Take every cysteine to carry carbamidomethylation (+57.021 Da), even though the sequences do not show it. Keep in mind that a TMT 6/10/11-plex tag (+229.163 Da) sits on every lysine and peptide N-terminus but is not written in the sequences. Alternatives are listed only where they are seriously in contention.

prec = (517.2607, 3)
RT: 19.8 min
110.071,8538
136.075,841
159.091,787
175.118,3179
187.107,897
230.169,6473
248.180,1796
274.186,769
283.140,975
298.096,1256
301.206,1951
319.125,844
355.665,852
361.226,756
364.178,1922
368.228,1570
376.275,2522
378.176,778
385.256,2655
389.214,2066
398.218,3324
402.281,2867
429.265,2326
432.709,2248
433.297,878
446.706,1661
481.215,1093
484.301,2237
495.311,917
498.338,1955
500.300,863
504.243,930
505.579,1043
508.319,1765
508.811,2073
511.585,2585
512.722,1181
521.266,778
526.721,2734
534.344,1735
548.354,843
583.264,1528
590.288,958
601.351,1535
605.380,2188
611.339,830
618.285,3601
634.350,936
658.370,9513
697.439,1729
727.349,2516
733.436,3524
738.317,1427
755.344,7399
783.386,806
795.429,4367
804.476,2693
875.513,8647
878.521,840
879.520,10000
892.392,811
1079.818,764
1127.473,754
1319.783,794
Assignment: CNNHHCIPLR
Posterior probability: 0.99
Formula: C61[13C]4H105N22[15N]O17S2; Theoretical neutral mass: 1548.7605 Da; Share of listed intensity explained: 47%; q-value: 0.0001; Source protein: EGF-like domain-containing protein (LRP2, A0ABI8A380); Position in protein: 3725-3734; Species: Felis catus; Observed mass: 1548.760 Da
Peak annotations:
110.071,8538 <H immonium>
136.075,841 <none>
159.091,787 <none>
175.118,3179 <y(1)>
187.107,897 <none>
230.169,6473 <tag ion>
248.180,1796 <none>
274.186,769 <none>
283.140,975 <none>
298.096,1256 <internal HC>
301.206,1951 <none>
319.125,844 <none>
355.665,852 <none>
361.226,756 <none>
364.178,1922 <none>
368.228,1570 <y(3)-NH3>
376.275,2522 <none>
378.176,778 <b(4)^2+>
385.256,2655 <y(3)>
389.214,2066 <none>
398.218,3324 <y(6)^2+>
402.281,2867 <none>
429.265,2326 <none>
432.709,2248 <none>
433.297,878 <none>
446.706,1661 <b(5)^2+>
481.215,1093 <none>
484.301,2237 <none>
495.311,917 <none>
498.338,1955 <y(4)>
500.300,863 <none>
504.243,930 <b(2)>
505.579,1043 <none>
508.319,1765 <none>
508.811,2073 <none>
511.585,2585 <precursor-NH3^3+>
512.722,1181 <none>
521.266,778 <none>
526.721,2734 <b(6)^2+>
534.344,1735 <none>
548.354,843 <none>
583.264,1528 <b(7)^2+>
590.288,958 <a(3)>
601.351,1535 <none>
605.380,2188 <none>
611.339,830 <none>
618.285,3601 <b(3)>
634.350,936 <none>
658.370,9513 <y(5)>
697.439,1729 <none>
727.349,2516 <a(4)>
733.436,3524 <none>
738.317,1427 <b(4)-NH3>
755.344,7399 <b(4)>
783.386,806 <none>
795.429,4367 <y(6)>
804.476,2693 <none>
875.513,8647 <none>
878.521,840 <none>
879.520,10000 <none>
892.392,811 <none>
1079.818,764 <none>
1127.473,754 <none>
1319.783,794 <none>

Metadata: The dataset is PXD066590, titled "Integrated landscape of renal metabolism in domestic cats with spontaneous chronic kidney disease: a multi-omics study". The sample comes from Felis catus. Sample details: material: kidney cortex. The digestion used trypsin. The instrument in this experiment was Orbitrap Fusion Lumos.